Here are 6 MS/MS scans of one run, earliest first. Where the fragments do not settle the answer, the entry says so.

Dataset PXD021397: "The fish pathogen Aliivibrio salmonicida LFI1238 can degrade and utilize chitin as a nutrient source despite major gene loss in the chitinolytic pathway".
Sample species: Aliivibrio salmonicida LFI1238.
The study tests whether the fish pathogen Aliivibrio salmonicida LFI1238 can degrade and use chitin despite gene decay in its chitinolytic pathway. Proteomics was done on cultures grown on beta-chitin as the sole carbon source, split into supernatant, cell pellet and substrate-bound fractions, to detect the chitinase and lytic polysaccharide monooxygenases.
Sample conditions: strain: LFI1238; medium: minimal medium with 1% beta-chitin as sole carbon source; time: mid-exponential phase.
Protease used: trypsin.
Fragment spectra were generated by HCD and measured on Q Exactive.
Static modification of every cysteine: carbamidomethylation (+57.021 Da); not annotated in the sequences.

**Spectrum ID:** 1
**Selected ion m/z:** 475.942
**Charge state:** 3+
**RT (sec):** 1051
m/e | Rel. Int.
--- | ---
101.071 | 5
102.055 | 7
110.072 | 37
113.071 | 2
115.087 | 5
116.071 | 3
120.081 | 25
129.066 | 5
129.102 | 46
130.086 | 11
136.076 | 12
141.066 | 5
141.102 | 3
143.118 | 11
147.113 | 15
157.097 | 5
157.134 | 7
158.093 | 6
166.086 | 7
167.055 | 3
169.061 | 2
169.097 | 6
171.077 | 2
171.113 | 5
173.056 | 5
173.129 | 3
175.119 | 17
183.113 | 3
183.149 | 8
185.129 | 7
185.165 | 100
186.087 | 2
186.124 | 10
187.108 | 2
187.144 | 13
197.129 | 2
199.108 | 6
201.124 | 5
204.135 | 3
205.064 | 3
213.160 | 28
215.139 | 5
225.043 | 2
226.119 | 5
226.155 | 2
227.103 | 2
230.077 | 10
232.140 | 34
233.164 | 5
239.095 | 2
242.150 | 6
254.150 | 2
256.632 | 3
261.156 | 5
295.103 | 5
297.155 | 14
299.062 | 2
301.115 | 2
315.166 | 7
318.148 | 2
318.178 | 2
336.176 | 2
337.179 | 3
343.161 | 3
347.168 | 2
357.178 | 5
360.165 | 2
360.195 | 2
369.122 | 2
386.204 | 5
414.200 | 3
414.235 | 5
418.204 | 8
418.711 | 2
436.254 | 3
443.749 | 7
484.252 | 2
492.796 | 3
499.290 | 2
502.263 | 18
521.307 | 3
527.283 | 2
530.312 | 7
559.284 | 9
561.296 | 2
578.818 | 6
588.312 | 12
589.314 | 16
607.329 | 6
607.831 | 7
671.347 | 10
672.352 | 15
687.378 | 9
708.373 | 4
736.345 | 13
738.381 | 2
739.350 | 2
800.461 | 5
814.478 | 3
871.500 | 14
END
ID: QATKILSELHASK - 75%; alternatively something else - 25%
Assignments:
* 147.113 = y_1
* 386.204 = y_7^2
* 499.290 = y_9^2
* 871.500 = b_8
* 436.254 = b_8^2
* 492.796 = b_9^2
* 129.102 = y_1-H2O
* 130.086 = y_1-NH3
* 101.071 = a_1
* 102.055 = immonium E
* 110.072 = immonium H

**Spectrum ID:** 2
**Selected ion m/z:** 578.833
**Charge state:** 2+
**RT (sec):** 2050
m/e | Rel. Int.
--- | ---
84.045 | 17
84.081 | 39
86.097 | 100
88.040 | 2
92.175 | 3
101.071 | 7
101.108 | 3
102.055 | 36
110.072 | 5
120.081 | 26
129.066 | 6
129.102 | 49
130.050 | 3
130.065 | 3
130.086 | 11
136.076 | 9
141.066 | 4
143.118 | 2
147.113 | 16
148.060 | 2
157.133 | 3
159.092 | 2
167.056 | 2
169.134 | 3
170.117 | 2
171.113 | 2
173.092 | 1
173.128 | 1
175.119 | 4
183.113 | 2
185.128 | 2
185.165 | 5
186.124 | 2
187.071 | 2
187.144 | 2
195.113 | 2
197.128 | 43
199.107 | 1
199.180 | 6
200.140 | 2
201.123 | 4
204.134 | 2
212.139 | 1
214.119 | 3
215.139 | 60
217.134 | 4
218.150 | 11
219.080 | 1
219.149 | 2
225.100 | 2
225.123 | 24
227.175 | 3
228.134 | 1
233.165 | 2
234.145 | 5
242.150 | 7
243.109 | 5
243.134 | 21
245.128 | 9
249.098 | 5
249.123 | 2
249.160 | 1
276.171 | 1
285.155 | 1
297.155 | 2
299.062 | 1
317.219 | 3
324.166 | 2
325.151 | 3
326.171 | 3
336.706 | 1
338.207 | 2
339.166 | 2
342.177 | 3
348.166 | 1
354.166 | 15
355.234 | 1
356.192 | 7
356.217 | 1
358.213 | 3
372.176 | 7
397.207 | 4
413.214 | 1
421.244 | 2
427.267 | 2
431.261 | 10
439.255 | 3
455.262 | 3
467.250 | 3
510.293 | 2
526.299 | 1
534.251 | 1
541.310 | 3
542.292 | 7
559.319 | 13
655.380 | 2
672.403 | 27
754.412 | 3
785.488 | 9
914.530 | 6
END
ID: ELEILQNVAK - 99%
Mods: none
Formula: C51H89N13O17
Assignments:
* 147.113 = y_1
* 218.150 = y_2
* 317.219 = y_3
* 431.261 = y_4
* 559.319 = y_5
* 672.403 = y_6
* 336.706 = y_6^2
* 785.488 = y_7
* 914.530 = y_8
* 243.134 = b_2
* 372.176 = b_3
* 129.102 = y_1-H2O
* 130.086 = y_1-NH3
* 200.140 = y_2-H2O
* 201.123 = y_2-NH3
* 542.292 = y_5-NH3
* 655.380 = y_6-NH3
* 225.123 = b_2-H2O
* 354.166 = b_3-H2O
* 467.250 = b_4-H2O
* 102.055 = a_1
* 215.139 = a_2
* 143.118 = internal VA-CO
* 171.113 = internal VA
* 186.124 = internal NV-CO
* 199.180 = internal IL-CO
* 214.119 = internal NV
* 227.175 = internal IL
* 242.150 = internal LQ
* 243.109 = internal QN
* 285.155 = internal NVA
* 338.207 = internal LEI-H2O
* 342.177 = internal QNV
* 355.234 = internal ILQ
* 356.192 = internal LQN
* 356.217 = internal LEI
* 413.214 = internal QNVA
* 455.262 = internal LQNV
* 84.045 = immonium E-H2O
* 84.081 = immonium K-NH3
* 86.097 = immonium L/I
* 101.071 = immonium Q
* 101.108 = immonium K

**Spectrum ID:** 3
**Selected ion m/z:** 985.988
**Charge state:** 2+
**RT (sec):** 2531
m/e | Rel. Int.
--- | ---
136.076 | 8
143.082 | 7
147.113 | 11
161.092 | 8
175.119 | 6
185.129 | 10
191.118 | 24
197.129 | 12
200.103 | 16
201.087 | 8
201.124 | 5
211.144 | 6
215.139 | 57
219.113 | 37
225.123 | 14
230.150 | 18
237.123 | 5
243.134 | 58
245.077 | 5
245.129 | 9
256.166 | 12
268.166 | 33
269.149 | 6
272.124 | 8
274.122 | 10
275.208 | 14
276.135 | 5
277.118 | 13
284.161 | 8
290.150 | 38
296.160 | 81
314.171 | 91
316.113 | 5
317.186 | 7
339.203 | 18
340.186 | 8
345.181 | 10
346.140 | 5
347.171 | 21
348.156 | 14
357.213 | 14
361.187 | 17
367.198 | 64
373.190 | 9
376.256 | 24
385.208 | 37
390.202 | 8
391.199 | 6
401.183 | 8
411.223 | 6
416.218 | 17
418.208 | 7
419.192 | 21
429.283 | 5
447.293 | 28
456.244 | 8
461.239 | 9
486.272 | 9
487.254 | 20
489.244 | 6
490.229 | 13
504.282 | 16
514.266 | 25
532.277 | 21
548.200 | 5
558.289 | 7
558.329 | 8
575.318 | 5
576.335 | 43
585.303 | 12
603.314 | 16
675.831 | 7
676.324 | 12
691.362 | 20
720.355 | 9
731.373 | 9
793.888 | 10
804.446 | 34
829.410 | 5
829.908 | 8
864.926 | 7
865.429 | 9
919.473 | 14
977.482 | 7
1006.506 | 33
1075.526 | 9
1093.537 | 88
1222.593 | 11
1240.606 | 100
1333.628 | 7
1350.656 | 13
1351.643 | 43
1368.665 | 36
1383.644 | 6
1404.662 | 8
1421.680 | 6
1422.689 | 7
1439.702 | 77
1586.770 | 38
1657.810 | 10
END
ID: ELAAFAQFSSDLDEATKK - 99%
Mods: none
Formula: C87H135N21O31
Assignments:
* 147.113 = y_1
* 275.208 = y_2
* 376.256 = y_3
* 447.293 = y_4
* 576.335 = y_5
* 691.362 = y_6
* 804.446 = y_7
* 919.473 = y_8
* 1006.506 = y_9
* 1093.537 = y_10
* 1240.606 = y_11
* 1368.665 = y_12
* 1439.702 = y_13
* 720.355 = y_13^2
* 1586.770 = y_14
* 793.888 = y_14^2
* 1657.810 = y_15
* 829.410 = y_15^2
* 864.926 = y_16^2
* 243.134 = b_2
* 314.171 = b_3
* 385.208 = b_4
* 532.277 = b_5
* 603.314 = b_6
* 731.373 = b_7
* 429.283 = y_4-H2O
* 558.329 = y_5-H2O
* 1075.526 = y_10-H2O
* 1222.593 = y_11-H2O
* 1350.656 = y_12-H2O
* 1351.643 = y_12-NH3
* 675.831 = y_12-H2O^2
* 676.324 = y_12-NH3^2
* 1421.680 = y_13-H2O
* 225.123 = b_2-H2O
* 296.160 = b_3-H2O
* 367.198 = b_4-H2O
* 514.266 = b_5-H2O
* 585.303 = b_6-H2O
* 215.139 = a_2
* 357.213 = a_4
* 504.282 = a_5
* 575.318 = a_6
* 977.482 = parent-NH3^2
* 143.082 = internal AA
* 185.129 = internal LA
* 191.118 = internal AF-CO
* 200.103 = internal AQ
* 201.087 = internal EA
* 219.113 = internal AF
* 230.150 = internal TK
* 245.077 = internal DE
* 256.166 = internal LAA
* 276.135 = internal QF
* 290.150 = internal AAF
* 316.113 = internal DEA
* 347.171 = internal FAQ
* 361.187 = internal AAFA
* 418.208 = internal AFAQ
* 829.908 = y_15^2 isotope
* 865.429 = y_16^2 isotope
* 1422.689 = y_13-H2O isotope

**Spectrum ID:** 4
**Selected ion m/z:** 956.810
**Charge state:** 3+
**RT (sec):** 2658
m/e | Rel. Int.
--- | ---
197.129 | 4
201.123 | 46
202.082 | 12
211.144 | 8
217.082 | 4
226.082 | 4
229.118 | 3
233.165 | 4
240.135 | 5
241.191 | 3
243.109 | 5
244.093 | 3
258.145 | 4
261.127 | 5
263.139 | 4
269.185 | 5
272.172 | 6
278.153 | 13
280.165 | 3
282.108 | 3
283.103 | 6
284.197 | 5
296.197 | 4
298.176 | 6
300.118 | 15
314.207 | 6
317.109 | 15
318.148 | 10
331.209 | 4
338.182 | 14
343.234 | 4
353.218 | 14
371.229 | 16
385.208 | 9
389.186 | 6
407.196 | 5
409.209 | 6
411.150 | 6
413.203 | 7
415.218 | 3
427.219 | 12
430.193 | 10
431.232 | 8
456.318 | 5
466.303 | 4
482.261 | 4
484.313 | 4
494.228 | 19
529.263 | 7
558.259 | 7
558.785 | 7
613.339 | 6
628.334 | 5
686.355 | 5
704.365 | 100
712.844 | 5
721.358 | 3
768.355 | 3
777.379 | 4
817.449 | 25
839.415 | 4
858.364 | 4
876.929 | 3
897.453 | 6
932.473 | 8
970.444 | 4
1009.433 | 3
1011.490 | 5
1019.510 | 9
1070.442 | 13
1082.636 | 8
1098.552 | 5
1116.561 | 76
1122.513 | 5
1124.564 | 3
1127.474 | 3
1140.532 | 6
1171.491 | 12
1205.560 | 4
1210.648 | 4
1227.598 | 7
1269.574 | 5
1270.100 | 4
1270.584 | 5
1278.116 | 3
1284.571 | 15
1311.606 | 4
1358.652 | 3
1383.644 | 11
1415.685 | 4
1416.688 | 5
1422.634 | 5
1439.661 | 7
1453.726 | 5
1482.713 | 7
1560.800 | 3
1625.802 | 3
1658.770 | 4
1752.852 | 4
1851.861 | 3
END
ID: SIIGLM[Oxidation]IESHLNEGNQPSDIPLSEMK - 99%
Mods: oxidation on M6
Formula: C122H202N32O43S2
Assignments:
* 278.153 = y_2
* 407.196 = y_3
* 494.228 = y_4
* 704.365 = y_6
* 817.449 = y_7
* 932.473 = y_8
* 1019.510 = y_9
* 1116.561 = y_10
* 558.785 = y_10^2
* 1358.652 = y_12
* 1415.685 = y_13
* 1658.770 = y_15
* 1278.116 = y_23^2
* 201.123 = b_2
* 314.207 = b_3
* 371.229 = b_4
* 484.313 = b_5
* 1210.648 = b_11
* 1453.726 = b_13
* 1752.852 = b_16
* 876.929 = b_16^2
* 261.127 = y_2-NH3
* 389.186 = y_3-H2O
* 686.355 = y_6-H2O
* 1098.552 = y_10-H2O
* 1227.598 = y_11-NH3
* 296.197 = b_3-H2O
* 353.218 = b_4-H2O
* 466.303 = b_5-H2O
* 613.339 = b_6-H2O
* 1560.800 = b_15-CH4SO
* 343.234 = a_4
* 456.318 = a_5
* 211.144 = internal IP
* 217.082 = internal ES
* 226.082 = internal NE-H2O
* 229.118 = internal DI
* 243.109 = internal NQ
* 244.093 = internal NE
* 280.165 = internal PLS-H2O
* 282.108 = internal PSD-H2O
* 284.197 = internal IIG
* 298.176 = internal PLS
* 300.118 = internal PSD
* 318.148 = internal GLM[Oxidation]
* 338.182 = internal SHL
* 413.203 = internal PSDI
* 427.219 = internal PLSE
* 431.232 = internal IGLM[Oxidation]
* 558.259 = internal PLSEM
* 1416.688 = y_13 isotope

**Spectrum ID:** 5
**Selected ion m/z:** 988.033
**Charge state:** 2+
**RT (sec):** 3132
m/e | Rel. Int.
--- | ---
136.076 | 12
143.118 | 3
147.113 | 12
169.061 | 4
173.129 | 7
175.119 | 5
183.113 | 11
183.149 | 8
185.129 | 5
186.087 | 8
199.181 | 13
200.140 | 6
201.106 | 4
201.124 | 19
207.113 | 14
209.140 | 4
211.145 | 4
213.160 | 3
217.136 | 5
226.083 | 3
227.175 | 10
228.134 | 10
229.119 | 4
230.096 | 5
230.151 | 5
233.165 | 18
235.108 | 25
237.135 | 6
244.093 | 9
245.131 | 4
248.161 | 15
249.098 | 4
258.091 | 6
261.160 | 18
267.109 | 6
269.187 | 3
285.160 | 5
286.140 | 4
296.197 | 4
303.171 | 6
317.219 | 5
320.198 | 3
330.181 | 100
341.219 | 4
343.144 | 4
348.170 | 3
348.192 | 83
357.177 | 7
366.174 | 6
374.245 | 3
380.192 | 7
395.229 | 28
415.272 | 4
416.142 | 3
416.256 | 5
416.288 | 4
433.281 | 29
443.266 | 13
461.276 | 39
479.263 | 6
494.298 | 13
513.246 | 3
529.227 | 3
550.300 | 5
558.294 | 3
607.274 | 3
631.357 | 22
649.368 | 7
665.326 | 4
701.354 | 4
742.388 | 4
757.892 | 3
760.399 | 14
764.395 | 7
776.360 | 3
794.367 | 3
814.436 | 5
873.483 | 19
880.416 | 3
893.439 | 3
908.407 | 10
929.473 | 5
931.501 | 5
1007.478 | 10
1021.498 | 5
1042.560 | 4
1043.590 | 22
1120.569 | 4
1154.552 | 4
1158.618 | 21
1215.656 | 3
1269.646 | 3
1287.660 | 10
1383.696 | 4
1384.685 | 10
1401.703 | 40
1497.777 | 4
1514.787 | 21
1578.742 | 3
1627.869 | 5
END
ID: ISFLINEDGIIEHVFTK - 99%
Mods: none
Formula: C92H143N21O27
Assignments:
* 147.113 = y_1
* 248.161 = y_2
* 395.229 = y_3
* 494.298 = y_4
* 631.357 = y_5
* 760.399 = y_6
* 873.483 = y_7
* 1043.590 = y_9
* 1158.618 = y_10
* 1287.660 = y_11
* 1401.703 = y_12
* 701.354 = y_12^2
* 1514.787 = y_13
* 757.892 = y_13^2
* 1627.869 = y_14
* 814.436 = y_14^2
* 201.124 = b_2
* 348.192 = b_3
* 461.276 = b_4
* 1215.656 = b_11
* 230.151 = y_2-H2O
* 742.388 = y_6-H2O
* 1269.646 = y_11-H2O
* 1383.696 = y_12-H2O
* 1384.685 = y_12-NH3
* 183.113 = b_2-H2O
* 330.181 = b_3-H2O
* 443.266 = b_4-H2O
* 173.129 = a_2
* 320.198 = a_3
* 433.281 = a_4
* 199.181 = internal LI-CO
* 200.140 = internal IN-CO
* 207.113 = internal SF-CO
* 209.140 = internal HV-CO
* 226.083 = internal NE-H2O
* 227.175 = internal LI
* 228.134 = internal IN
* 233.165 = internal FL-CO
* 235.108 = internal SF
* 237.135 = internal HV
* 244.093 = internal NE
* 249.098 = internal EH-H2O
* 261.160 = internal FL
* 267.109 = internal EH
* 286.140 = internal DGI
* 341.219 = internal LIN
* 357.177 = internal INE
* 374.245 = internal FLI
* 380.192 = internal IEH
* 416.142 = internal NEDG
* 479.263 = internal IEHV
* 513.246 = internal EHVF

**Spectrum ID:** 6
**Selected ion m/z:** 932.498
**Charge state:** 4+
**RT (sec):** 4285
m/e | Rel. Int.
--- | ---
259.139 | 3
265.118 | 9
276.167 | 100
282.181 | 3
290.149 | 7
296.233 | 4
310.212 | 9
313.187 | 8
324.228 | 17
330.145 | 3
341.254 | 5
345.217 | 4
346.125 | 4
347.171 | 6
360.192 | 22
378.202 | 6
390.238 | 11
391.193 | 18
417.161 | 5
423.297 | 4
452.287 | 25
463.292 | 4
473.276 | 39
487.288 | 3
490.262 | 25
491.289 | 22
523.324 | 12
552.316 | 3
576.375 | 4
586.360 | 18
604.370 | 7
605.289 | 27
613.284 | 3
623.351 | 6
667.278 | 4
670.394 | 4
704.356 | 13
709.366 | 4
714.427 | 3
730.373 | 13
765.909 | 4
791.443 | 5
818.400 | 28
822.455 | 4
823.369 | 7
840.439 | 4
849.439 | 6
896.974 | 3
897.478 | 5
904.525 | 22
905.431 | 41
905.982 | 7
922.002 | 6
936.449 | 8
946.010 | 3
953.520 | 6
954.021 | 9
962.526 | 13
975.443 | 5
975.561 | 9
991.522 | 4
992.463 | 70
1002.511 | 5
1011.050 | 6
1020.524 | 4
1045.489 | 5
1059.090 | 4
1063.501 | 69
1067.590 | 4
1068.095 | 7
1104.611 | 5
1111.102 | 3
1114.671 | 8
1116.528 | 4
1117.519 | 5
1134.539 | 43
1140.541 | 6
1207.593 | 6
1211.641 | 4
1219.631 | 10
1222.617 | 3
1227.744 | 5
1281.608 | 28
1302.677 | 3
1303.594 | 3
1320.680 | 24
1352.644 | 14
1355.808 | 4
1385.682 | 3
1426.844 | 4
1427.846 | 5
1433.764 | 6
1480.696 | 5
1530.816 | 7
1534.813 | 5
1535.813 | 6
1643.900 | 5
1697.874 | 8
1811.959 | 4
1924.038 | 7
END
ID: IIYTITDEAPALATHSLLPIIQAFAASSNVDVDTR - 99%
Mods: none
Formula: C167H268N42O54
Assignments:
* 276.167 = y_2
* 391.193 = y_3
* 490.262 = y_4
* 605.289 = y_5
* 704.356 = y_6
* 818.400 = y_7
* 905.431 = y_8
* 992.463 = y_9
* 1063.501 = y_10
* 1134.539 = y_11
* 1281.608 = y_12
* 1352.644 = y_13
* 1480.696 = y_14
* 390.238 = b_3
* 491.289 = b_4
* 604.370 = b_5
* 1020.524 = b_9
* 1697.874 = b_16
* 849.439 = b_16^2
* 905.982 = b_17^2
* 1924.038 = b_18
* 962.526 = b_18^2
* 1011.050 = b_19^2
* 1067.590 = b_20^2
* 259.139 = y_2-NH3
* 975.443 = y_9-NH3
* 1045.489 = y_10-H2O
* 1116.528 = y_11-H2O
* 1117.519 = y_11-NH3
* 473.276 = b_4-H2O
* 586.360 = b_5-H2O
* 1002.511 = b_9-H2O
* 840.439 = b_16-H2O^2
* 896.974 = b_17-H2O^2
* 953.520 = b_18-H2O^2
* 463.292 = a_4
* 576.375 = a_5
* 265.118 = internal YT
* 282.181 = internal PAL
* 290.149 = internal AFA
* 313.187 = internal IQA
* 324.228 = internal LLP
* 346.125 = internal TDE
* 347.171 = internal QAF
* 360.192 = internal IYT-H2O
* 378.202 = internal IYT
* 417.161 = internal TDEA
* 452.287 = internal PIIQ
* 523.324 = internal PIIQA
* 670.394 = internal PIIQAF
* 897.478 = b_17-H2O^2 isotope
* 954.021 = b_18-H2O^2 isotope
* 1068.095 = b_20^2 isotope